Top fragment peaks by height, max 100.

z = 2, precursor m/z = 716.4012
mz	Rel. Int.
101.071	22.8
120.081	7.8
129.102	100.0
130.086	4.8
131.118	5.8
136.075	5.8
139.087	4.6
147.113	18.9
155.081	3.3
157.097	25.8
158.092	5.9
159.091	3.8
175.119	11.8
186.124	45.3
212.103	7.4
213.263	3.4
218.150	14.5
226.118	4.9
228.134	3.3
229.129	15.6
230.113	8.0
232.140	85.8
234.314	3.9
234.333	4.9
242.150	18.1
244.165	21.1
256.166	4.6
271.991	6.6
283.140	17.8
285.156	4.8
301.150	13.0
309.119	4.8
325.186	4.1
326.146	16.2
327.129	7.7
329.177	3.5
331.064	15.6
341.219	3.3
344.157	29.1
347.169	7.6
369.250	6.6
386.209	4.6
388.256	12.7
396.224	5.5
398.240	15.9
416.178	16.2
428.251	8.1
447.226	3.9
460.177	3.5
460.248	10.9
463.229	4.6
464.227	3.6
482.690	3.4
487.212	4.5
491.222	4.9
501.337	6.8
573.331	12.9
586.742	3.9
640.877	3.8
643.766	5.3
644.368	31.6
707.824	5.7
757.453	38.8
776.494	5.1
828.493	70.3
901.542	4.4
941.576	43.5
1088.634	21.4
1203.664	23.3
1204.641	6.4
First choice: (carb)-GKDFLALALLDGR
Probability correct: 99%
Modified residues: carbamylation on the N-terminus
Elemental formula: C64H106N18O19
Explained intensity: 48%
Bond coverage: 11 of 12
Taxon: Homo sapiens
Precursor neutral mass: 1430.788 Da
Residues whose order the peaks leave open: G1-K2
Assigned peaks: [(232.140, "y2"), (828.493, "y8"), (941.576, "y9"), (757.453, "y7"), (644.368, "y6"), (344.157, "b3"), (1203.664, "y11"), (1088.634, "y10"), (326.146, "b3-H2O"), (229.129, "b2"), (573.331, "y5"), (175.119, "y1"), (460.248, "y4"), (120.081, "immonium F"), (327.129, "b3-NH3"), (347.169, "y3"), (212.103, "b2-NH3"), (369.250, "int LALA"), (158.092, "y1-NH3"), (491.222, "b4"), (386.209, "b7-NH3^2"), (256.166, "int ALA"), (463.229, "a4"), (329.177, "b6-H2O^2")]

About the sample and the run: The sample originates from Homo sapiens. Experimental condition: material: lung tissue; clinical group: lung squamous cell carcinoma tumor; method: label-free LC-MS/MS, Q Exactive, basic reversed-phase fractionation; fraction: bRPLC fraction 12. Proteins were cut into peptides with trypsin. Fragmented by HCD.